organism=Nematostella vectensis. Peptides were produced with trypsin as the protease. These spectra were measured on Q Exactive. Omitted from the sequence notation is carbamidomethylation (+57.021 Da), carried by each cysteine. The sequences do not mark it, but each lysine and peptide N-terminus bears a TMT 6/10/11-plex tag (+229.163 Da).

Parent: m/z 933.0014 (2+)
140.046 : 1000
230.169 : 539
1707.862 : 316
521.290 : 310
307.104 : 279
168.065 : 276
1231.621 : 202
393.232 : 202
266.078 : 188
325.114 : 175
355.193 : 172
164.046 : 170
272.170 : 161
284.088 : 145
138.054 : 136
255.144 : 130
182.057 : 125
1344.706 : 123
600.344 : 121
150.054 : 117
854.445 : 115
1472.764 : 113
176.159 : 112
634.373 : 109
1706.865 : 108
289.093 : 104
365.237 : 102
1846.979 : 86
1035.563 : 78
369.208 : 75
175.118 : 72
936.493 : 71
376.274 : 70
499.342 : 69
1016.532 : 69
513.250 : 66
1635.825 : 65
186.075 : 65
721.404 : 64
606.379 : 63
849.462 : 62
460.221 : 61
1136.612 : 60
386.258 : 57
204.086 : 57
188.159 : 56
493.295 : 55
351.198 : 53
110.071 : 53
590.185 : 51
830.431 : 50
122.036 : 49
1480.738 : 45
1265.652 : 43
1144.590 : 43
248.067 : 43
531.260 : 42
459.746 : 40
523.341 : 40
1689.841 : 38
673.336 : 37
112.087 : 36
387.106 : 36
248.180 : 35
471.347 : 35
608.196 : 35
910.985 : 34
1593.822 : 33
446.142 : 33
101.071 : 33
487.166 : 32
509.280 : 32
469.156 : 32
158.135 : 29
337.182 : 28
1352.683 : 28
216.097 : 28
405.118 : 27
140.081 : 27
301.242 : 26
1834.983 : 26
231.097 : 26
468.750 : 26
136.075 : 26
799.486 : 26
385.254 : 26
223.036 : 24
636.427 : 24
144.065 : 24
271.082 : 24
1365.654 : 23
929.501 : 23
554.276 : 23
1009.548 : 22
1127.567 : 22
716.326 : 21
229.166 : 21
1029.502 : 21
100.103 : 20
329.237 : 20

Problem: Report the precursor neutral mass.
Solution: 1863.988 Da, obtained as 2 × (m/z − 1.00728).

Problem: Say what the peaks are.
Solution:
m/z 230.169: intact tag
m/z 521.290: b2
m/z 1231.621: y11
m/z 393.232: b1
m/z 272.170: y2
m/z 255.144: y2-NH3
m/z 1344.706: y12
m/z 600.344: y5
m/z 1472.764: y13
m/z 634.373: b3
m/z 365.237: a1
m/z 1035.563: b7
m/z 175.118: y1
m/z 936.493: b6
m/z 1016.532: y9
m/z 721.404: b4
m/z 606.379: a3
m/z 849.462: b5
m/z 1136.612: b8
m/z 493.295: a2
m/z 830.431: y7
m/z 1480.738: b11
m/z 1265.652: b9
m/z 1144.590: y10
m/z 112.087: imm R-NH3
m/z 1593.822: b12
m/z 101.071: imm Q
m/z 1352.683: b10
m/z 136.075: imm Y
m/z 385.254: y3
m/z 929.501: y8
m/z 1127.567: y10-NH3

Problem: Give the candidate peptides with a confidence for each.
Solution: YQISQSVTESQIPR, probability 99%

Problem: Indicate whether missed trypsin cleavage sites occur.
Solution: Missed sites: 0.